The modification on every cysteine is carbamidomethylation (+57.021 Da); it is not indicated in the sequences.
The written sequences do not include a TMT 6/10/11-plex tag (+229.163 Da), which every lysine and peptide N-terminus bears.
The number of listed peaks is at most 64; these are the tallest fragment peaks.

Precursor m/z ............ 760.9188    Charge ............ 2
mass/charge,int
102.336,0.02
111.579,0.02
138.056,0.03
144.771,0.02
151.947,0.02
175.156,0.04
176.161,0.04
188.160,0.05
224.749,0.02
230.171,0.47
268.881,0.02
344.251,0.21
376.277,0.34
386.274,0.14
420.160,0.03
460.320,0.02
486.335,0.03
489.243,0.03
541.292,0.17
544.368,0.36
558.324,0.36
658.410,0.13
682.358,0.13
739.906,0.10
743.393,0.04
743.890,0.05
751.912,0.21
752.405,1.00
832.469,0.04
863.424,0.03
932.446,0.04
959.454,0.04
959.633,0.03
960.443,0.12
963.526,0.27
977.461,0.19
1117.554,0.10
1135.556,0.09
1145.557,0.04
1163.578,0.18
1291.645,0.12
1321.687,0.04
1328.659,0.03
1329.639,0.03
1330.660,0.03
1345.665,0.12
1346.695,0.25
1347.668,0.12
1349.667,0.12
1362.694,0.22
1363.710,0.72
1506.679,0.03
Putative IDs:
1. RGDMSSNPAK (0.99)
Modified residues: only the fixed ones
Precursor mass error: +3.1 ppm
Bonds covered: 6 of 9
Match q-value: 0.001
Protein: Tenascin (TNC, P24821)
Location: 877-886
Precursor neutral mass: 1519.823 Da
Stretches of unproven order: G2-D3, P8-A9
Peak identities: {"752.405": "prec-17^2", "230.171": "cleaved tag", "544.368": "y3", "558.324": "b3", "376.277": "y1", "963.526": "y7", "751.912": "prec-18^2", "977.461": "b7", "541.292": "b3-17", "386.274": "b1", "658.410": "y4", "960.443": "b7-17", "1117.554": "y9-18", "1135.556": "y9", "832.469": "y6", "1145.557": "b9", "959.454": "b7-18", "489.243": "b7^2", "863.424": "b6"}

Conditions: Sample source (organism): Homo sapiens. The sample: run type: fraction series; material: synovial tissue; mixed groups: rheumatoid arthritis pools and osteoarthritis pools; extract: high pH reversed-phase peptide fraction. Proteins were proteolysed with trypsin. Measured on Q Exactive (HCD).